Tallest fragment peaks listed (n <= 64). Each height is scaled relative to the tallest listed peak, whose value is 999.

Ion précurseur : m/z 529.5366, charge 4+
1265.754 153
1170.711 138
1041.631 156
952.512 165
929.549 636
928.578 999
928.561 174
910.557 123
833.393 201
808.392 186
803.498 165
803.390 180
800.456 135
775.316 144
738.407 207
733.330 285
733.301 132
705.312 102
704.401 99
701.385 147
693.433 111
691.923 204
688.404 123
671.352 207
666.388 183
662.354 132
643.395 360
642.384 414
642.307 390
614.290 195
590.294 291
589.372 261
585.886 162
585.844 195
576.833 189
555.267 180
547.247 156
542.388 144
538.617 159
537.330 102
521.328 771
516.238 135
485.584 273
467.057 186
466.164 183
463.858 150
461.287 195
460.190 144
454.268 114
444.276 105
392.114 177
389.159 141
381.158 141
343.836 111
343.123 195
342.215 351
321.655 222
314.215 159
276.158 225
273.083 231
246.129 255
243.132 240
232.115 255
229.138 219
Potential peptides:
1) IVEC[Carbamidomethyl]AC[Carbamidomethyl]VIELPELKGKEK, probability 0.90
Molecular formula: C92H159N23O29S2
Monoisotopic mass: 2114.1115 Da
Precursor mass error: +2.7 ppm
Explained intensity: 26%
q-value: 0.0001
Order taken from the database: I1-C6, P11-L13, K14-K16, E17-K18
Explained peaks: 521.328: y9++, 642.384: y11++, 589.372: y5, 276.158: y2, 691.923: y12++, 585.844: y10++, 576.833: y10-H2O++, 555.267: b5-H2O, 928.561: y8, 314.215: a3, 1041.631: y9, 1265.754: y11-H2O, 460.190: int(VEC[Carbamidomethyl]A), 733.301: b6, 910.557: y8-H2O, 705.312: a6

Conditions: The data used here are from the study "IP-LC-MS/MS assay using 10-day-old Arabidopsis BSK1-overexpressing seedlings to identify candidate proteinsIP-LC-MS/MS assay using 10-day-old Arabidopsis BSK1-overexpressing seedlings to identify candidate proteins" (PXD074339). The sample was obtained from Arabidopsis thaliana. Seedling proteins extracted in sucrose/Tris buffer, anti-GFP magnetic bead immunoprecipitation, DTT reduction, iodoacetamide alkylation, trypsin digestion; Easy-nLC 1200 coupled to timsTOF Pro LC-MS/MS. Experimental condition: material: seedlings; time: 10 days; extract: anti-GFP immunoprecipitation. The protease used was trypsin. Setup: timsTOF Pro, CID.